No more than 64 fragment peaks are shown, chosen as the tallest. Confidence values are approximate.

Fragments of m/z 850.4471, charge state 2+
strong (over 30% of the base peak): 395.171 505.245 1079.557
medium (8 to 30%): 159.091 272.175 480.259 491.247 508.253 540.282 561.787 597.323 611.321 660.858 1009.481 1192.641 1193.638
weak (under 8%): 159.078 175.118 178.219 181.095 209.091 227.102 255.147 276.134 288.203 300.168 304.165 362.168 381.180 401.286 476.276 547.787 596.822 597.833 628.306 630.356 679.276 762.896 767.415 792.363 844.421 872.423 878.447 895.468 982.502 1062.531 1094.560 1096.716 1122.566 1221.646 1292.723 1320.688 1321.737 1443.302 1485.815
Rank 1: (pyro)-EPWLLPSQHNDIIR
Chance of being right: 0.70
Other contenders: other, 0.30
Observed mass: 1698.880 Da
Peak annotations: 1079.56 [y9], 395.17 [b3], 480.26 [a4], 159.09 [immonium W], 508.25 [b4], 272.18 [internal WL-CO], 540.28 [y9++], 1193.64 [y10 M+1], 1192.64 [y10], 401.29 [y3], 1062.53 [y9-NH3], 767.42 [y6], 175.12 [y1], 982.50 [y8], 596.82 [y10++], 300.17 [internal WL], 630.36 [y5], 895.47 [y7], 288.20 [y2], 679.28 [internal PSQHND], 878.45 [y7-NH3], 181.10 [a2], 209.09 [b2]

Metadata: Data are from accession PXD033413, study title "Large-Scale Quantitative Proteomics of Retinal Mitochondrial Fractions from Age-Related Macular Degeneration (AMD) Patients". Species: Homo sapiens. The sample: material: retinal pigment epithelium, organelle-enriched fraction; clinical group: early AMD (Minnesota Grading System stage 2). Proteolysis was carried out with trypsin. Data were collected on Orbitrap Fusion Lumos.